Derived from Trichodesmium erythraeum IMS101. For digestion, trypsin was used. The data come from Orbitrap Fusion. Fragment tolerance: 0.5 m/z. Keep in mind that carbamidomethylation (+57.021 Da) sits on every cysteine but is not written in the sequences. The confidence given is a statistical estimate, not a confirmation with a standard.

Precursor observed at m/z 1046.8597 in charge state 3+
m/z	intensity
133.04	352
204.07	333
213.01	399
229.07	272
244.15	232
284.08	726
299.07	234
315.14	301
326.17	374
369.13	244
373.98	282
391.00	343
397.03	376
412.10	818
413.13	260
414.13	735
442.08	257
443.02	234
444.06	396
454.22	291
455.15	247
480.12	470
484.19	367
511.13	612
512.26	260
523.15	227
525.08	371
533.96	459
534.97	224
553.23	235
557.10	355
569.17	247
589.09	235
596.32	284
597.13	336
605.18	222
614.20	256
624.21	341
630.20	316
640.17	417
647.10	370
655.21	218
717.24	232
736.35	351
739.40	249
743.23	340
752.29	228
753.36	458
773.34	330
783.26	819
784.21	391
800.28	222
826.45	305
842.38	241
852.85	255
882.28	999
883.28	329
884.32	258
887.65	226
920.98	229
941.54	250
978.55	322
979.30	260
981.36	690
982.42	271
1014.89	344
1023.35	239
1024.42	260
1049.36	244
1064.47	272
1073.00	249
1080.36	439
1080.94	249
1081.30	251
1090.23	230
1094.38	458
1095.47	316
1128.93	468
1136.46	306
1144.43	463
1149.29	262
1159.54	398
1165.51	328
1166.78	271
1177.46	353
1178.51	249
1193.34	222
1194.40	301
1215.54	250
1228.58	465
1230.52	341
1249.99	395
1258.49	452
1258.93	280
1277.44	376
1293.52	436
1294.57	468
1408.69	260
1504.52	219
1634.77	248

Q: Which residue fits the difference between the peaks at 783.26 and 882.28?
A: With a residue mass of 99.07, valine (V) matches the gap of 99.02.

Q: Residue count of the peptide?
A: Its length is 30 residues.

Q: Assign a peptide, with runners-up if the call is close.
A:
* LPDAQVEVQDLTGGGDHLQAIVVSSEFEGK | very strong

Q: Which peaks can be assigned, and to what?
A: 204.07 (y2); 326.17 (b3); 369.13 (a4); 397.03 (b4); 480.12 (y4); 525.08 (b5); 624.21 (b6); 655.21 (b12++); 753.36 (b7); 783.26 (y7); 784.21 (y7 13C); 882.28 (y8); 883.28 (y8 13C); 981.36 (y9); 982.42 (y9 13C); 1023.35 (b20++); 1080.36 (y21++); 1094.38 (y10); 1128.93 (b22++); 1144.43 (y22++); 1165.51 (y11); 1193.34 (y23++); 1258.49 (y24++); 1293.52 (y12)

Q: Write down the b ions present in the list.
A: b3, b4, b5, b6, b7, b12, b20 and b22.

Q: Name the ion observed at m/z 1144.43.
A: For m/z 1144.43, the assignment is y22++: the last 22 residues (QDLTGGGDHLQAIVVSSEFEGK), charge 2+.

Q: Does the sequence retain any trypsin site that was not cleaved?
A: No.

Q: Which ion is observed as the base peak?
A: Assignment for m/z 882.28: y8, i.e. the last 8 residues (VSSEFEGK), charge 1+.